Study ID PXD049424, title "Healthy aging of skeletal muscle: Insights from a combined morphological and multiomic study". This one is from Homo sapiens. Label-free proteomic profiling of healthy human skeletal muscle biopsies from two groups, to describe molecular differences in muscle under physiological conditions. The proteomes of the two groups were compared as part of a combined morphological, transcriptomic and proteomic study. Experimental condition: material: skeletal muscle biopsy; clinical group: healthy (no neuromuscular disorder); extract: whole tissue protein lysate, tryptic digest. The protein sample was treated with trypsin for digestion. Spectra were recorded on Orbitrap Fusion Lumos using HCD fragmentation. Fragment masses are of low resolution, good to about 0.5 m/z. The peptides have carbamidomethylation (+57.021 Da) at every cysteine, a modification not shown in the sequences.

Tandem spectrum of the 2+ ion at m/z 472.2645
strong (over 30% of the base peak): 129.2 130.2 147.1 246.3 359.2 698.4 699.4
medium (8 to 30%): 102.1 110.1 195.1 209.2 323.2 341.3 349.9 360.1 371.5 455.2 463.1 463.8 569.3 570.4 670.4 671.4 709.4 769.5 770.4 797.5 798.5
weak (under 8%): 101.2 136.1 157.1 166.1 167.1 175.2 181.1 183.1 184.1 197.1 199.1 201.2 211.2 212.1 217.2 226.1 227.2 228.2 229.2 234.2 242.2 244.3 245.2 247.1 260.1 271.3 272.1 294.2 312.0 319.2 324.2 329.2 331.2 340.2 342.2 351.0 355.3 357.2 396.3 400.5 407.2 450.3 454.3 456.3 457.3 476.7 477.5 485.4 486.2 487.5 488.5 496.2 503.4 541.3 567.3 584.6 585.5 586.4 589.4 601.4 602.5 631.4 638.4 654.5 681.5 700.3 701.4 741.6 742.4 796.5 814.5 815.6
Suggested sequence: GADLNNIVK
Confidence in the match: 0.98
Formula: C40H70N12O14 | Intensity explained: 45% | Backbone bonds with an ion: 4 of 8 | Precursor neutral mass: 942.514 Da
Marked peaks: 101.2 -> a2, 129.2 -> b2 or y1-H2O, 147.1 -> y1, 226.1 -> b3-H2O, 246.3 -> y2, 341.3 -> y3-H2O, 357.2 -> b4, 359.2 -> y3, 360.1 -> y3 M+1, 463.1 -> precursor-H2O^2+, 567.3 -> b6-H2O, 670.4 -> a7, 698.4 -> b7, 699.4 -> b7 M+1, 769.5 -> a8, 797.5 -> b8